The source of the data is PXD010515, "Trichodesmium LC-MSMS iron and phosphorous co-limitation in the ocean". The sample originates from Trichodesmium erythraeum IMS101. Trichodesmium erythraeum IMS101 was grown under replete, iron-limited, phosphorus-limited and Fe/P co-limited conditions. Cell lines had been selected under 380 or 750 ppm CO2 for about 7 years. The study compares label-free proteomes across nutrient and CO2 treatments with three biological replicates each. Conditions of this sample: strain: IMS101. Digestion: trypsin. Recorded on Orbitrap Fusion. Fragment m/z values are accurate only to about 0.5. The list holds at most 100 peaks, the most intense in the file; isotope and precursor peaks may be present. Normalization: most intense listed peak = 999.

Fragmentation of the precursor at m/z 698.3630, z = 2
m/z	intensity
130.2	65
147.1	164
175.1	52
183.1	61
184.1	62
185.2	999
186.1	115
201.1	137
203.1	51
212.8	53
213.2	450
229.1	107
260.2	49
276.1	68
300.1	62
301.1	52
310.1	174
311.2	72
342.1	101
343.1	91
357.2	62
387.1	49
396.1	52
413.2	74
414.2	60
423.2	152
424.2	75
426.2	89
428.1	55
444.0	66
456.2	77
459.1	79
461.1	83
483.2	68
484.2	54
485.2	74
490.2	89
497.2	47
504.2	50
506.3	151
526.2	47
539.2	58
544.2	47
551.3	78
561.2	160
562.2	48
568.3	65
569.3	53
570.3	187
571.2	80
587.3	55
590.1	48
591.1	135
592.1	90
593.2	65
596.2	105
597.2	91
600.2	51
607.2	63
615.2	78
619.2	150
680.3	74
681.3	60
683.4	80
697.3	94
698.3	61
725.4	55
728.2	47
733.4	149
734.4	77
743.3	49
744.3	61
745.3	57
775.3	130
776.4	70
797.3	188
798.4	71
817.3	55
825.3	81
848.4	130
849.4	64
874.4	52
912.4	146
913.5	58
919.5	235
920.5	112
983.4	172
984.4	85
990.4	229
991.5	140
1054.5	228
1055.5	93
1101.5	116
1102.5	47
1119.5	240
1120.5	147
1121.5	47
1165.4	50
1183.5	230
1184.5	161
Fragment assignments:
147.1 → y1 +K
310.1 → y2 +Y
423.2 → y3 +I
570.3 → y4 +M[Oxidation]
683.4 → y5 +L
797.3 → y6 +N
912.4 → y7 +D
983.4 → y8 +A
1054.5 → y9 +A
1183.5 → y10 +E
213.2 → b2 +LV
342.1 → b3 +E
413.2 → b4 +A
1165.4 → y10-H2O
185.2 → a2
456.2 → a5
913.5 → y7 isotope
984.4 → y8 isotope
1055.5 → y9 isotope
1184.5 → y10 isotope
Plausible peptides:
1) LVEAADNLM[Oxidation]IYK: firm, 99%
Mods: oxidation on M9; Chemical formula: C62H102N14O20S; Matched intensity: 37%; Backbone bonds with an ion: 10 of 11; Measured neutral mass: 1394.711 Da; Residues whose order the peaks leave open: L1-V2